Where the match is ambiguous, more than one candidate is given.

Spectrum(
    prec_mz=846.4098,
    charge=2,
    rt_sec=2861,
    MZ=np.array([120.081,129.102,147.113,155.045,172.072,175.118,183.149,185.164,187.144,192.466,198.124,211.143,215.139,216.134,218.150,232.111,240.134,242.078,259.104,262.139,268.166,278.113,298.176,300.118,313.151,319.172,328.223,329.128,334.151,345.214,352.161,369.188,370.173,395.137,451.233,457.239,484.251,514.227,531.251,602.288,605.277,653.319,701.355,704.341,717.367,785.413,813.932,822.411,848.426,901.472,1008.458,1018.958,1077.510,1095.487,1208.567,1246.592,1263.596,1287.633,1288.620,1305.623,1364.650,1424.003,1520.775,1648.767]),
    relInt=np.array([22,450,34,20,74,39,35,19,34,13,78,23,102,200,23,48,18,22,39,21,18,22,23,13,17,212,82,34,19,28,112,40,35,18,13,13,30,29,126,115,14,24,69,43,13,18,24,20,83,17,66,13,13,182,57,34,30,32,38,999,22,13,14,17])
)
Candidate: GNSKPLSC[Carbamidomethyl]FVAPDSGR
Confidence: 99%
Matched intensity: 66%
Protein match: DENN domain-containing protein 1C (DENND1C, Q8IV53)
Residues: 167-182
Taxon: Homo sapiens
Explained peaks:
ion	m/z
imm F	120.081
b2-17	155.045
b2	172.072
y1	175.118
int(PL-28)	183.149
int(SK-18)	198.124
int(PL)	211.143
int(SK)	216.134
b3-17	242.078
b3	259.104
int(VAP)	268.166
int(PLS)	298.176
int(PDS)	300.118
y3	319.172
b4-18	369.188
b4-17	370.173
int(SC[Carbamidomethyl]F)	395.137
b5	484.251
y5-17	514.227
y5	531.251
y6	602.288
int(PLSC[Carbamidomethyl]F)	605.277
y12(2+)	653.319
y7	701.355
int(PLSC[Carbamidomethyl]FV)	704.341
y13(2+)	717.367
y8	848.426
y9	1008.458
y10	1095.487
y11	1208.567
y12	1305.623

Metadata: The analysed material came from Homo sapiens. The sample: clinical group: histologically normal; time: adult; material: CD8+ T cells; extract: SDS-PAGE gel protein fractionation; method: gel fractionation, LTQ Orbitrap Elite; fraction: 08. The protease used was trypsin. Dissociation method: HCD.